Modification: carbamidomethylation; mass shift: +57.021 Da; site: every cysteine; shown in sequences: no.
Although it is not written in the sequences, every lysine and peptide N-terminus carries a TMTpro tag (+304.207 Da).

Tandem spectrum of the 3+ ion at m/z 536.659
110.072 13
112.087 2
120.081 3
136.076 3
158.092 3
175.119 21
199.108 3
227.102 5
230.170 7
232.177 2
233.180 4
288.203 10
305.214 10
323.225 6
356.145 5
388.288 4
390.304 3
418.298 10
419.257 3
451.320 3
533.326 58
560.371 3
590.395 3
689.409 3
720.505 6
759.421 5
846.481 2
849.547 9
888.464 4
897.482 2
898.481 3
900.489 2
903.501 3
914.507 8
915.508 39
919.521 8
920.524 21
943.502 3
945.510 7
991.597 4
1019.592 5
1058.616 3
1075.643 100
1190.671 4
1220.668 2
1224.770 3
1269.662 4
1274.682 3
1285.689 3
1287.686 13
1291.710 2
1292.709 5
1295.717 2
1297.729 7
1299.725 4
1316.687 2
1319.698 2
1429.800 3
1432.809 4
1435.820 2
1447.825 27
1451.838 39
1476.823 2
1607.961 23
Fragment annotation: 175.12 (y1 +R), 720.51 (y3 +LK), 849.55 (y4 +E), 1075.64 (y6 +PE), 1190.67 (y7 +D), 418.30 (b1 +L), 533.33 (b2 +D), 759.42 (b4 +PE), 888.46 (b5 +E), 158.09 (y1-NH3), 590.40 (y2-NH3), 1058.62 (y6-NH3), 390.30 (a1), 1607.96 (precursor), 356.15 (int. PEE), 112.09 (imm(R-NH3)), 305.21 (cleaved tag)
Putative peptide: LDPEELKR (99%)
Elemental formula: C59[13C]14H124N14[15N]4O21; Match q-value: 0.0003; From protein: Mitochondrial import receptor subunit TOM5 homolog (TOMM5, A0A9F2N230); Order not shown by the fragments: P3-E4, L6-K7

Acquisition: Source organism: Python bivittatus. Sample details: material: heart ventricle tissue; mixed: pooled feeding timepoints (TMT multiplex). Proteolysis was carried out with trypsin. Acquired on Q Exactive HF-X. The peak lists were processed by MaxQuant, which moves fragments of known charge to their 1+ m/z.